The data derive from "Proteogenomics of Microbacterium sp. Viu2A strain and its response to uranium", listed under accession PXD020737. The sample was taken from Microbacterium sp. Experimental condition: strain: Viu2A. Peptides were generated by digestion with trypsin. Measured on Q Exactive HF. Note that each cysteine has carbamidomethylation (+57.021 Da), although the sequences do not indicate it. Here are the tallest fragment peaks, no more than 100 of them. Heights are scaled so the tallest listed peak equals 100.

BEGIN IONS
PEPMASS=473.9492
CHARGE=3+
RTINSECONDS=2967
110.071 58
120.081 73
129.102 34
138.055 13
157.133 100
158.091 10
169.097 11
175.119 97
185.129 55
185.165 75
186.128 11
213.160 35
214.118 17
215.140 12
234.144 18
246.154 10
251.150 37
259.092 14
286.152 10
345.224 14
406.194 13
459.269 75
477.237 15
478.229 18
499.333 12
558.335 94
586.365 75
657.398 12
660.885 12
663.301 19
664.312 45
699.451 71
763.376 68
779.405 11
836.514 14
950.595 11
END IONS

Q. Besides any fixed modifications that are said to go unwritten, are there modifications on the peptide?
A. None to report.

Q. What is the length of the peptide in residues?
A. Its length is 12 residues.

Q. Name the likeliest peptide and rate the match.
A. VLEELHISPVKR
Posterior probability: 99%

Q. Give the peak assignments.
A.
ion	m/z
H immonium	110.071
y1-NH3	158.091
y1	175.119
a2	185.165
b2	213.160
y4	499.333
y5	586.365
y11 2+	660.885
y6	699.451
y7	836.514

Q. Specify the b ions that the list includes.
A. b2.

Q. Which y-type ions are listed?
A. y1, y4, y5, y6, y7 and y11.

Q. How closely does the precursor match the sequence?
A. The deviation from the calculated m/z of 473.9488 is +0.9 ppm.

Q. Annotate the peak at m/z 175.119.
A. The peak at m/z 175.119 is the ion y1, which here means the last residue (R), charge 1+.